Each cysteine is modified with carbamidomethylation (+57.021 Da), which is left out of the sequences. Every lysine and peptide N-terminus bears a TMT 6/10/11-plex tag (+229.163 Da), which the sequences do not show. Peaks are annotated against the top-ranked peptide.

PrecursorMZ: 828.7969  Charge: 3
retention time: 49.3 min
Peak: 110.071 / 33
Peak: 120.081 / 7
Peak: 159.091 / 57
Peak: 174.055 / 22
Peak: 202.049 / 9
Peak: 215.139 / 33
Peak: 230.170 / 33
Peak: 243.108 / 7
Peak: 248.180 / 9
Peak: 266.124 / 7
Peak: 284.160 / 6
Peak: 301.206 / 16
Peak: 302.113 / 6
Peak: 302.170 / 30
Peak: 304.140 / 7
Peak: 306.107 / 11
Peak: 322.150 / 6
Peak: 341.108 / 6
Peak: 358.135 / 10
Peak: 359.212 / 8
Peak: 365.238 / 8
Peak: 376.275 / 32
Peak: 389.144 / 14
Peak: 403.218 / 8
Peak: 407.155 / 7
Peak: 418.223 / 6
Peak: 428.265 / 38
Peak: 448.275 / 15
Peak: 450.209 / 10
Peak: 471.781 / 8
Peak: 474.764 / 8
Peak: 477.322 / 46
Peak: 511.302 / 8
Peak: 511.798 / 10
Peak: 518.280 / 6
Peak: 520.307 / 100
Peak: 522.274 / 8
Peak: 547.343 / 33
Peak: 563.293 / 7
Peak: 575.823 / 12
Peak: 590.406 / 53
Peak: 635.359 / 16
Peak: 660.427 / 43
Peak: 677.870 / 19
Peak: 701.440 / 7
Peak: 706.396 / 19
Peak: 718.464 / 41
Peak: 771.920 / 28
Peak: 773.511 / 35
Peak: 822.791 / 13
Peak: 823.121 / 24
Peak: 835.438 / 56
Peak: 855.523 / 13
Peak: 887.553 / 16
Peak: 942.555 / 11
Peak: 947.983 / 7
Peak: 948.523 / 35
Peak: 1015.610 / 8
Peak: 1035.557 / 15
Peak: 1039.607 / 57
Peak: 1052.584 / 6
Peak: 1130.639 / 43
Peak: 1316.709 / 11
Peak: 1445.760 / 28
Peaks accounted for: 376.275 -> y1 +K | 477.322 -> y2 +T | 590.406 -> y3 +L | 718.464 -> y4 +Q | 855.523 -> y5 +H | 428.265 -> y5²⁺ | 942.555 -> y6 +S | 471.781 -> y6²⁺ | 1039.607 -> y7 +P | 520.307 -> y7²⁺ | 677.870 -> y9²⁺ +WE | 301.206 -> b1 +A | 448.275 -> b2 +F | 547.343 -> b3 +V | 660.427 -> b4 +L | 773.511 -> b5 +L | 887.553 -> b6 +N | 1015.610 -> b7 +Q | 1130.639 -> b8 +D | 1316.709 -> b9 +W | 1445.760 -> b10 +E | 947.983 -> b14²⁺ | 701.440 -> y4-NH3 | 511.302 -> y7-H2O²⁺ | 511.798 -> y7-NH3²⁺ | 575.823 -> y8-H2O²⁺ | 822.791 -> precursor-H2O³⁺ | 823.121 -> precursor-NH3³⁺ | 215.139 -> LT internal | 243.108 -> NQ internal | 266.124 -> HQ internal | 302.113 -> DW internal | 304.140 -> PSH-H2O internal | 322.150 -> PSH internal | 358.135 -> NQD internal | 450.209 -> PSHQ internal | 563.293 -> PSHQL internal | 110.071 -> imm H | 120.081 -> imm F | 159.091 -> imm W | 230.170 -> whole tag
Best match: AFVLLNQDWEPSHQLTK
Est. probability: 0.99
Elemental formula: C109[13C]8H180N26[15N]2O31 | Precursor mass error: +4.4 ppm | Share of listed intensity explained: 74% | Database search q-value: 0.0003 | Protein match: Acetate--CoA ligase (acs, A0ABX6NGL9) | Location: 585-601 | Organism: Oceanidesulfovibrio marinus | Order not shown by the fragments: none

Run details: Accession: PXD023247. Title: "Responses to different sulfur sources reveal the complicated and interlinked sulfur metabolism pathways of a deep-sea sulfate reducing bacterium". Sample organism: Oceanidesulfovibrio marinus. Experimental condition: run type: fraction series; strain: CS1; material: cells. Proteins were subjected to digestion with trypsin. Acquisition: HCD on Q Exactive Plus.